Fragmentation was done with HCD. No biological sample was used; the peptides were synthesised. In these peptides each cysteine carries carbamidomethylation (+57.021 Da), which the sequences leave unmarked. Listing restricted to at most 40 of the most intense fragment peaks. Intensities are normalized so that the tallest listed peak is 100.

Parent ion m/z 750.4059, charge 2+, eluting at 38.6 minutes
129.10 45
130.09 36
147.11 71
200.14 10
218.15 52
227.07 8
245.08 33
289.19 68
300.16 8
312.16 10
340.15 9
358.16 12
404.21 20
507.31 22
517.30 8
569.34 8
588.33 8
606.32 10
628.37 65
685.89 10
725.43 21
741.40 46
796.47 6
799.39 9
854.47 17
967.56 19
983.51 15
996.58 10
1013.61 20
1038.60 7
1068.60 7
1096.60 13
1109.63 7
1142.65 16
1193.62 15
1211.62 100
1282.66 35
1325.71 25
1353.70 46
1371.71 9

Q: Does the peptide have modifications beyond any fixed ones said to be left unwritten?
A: None.

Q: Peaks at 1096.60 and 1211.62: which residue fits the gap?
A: The step is 115.02; aspartate (D) has residue mass 115.03 and matches it.

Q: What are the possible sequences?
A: EDIEGVRIALDAAK
Est. probability: 0.99

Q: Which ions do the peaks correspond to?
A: 129.10 y1-H2O, 130.09 y1-NH3, 147.11 y1, 200.14 y2-H2O, 218.15 y2, 227.07 b2-H2O, 245.08 b2, 289.19 y3, 300.16 internal IEG, 340.15 b3-H2O, 358.16 b3, 404.21 y4, 507.31 y10²⁺, 517.30 y5, 588.33 y6, 606.32 b11²⁺, 628.37 y12²⁺, 685.89 y13²⁺, 741.40 prec-H2O²⁺, 799.39 b7, 983.51 b9, 996.58 y10-NH3, 1013.61 y10, 1068.60 a10, 1096.60 b10, 1142.65 y11, 1193.62 b11-H2O, 1211.62 b11, 1282.66 b12, 1325.71 a13, 1353.70 b13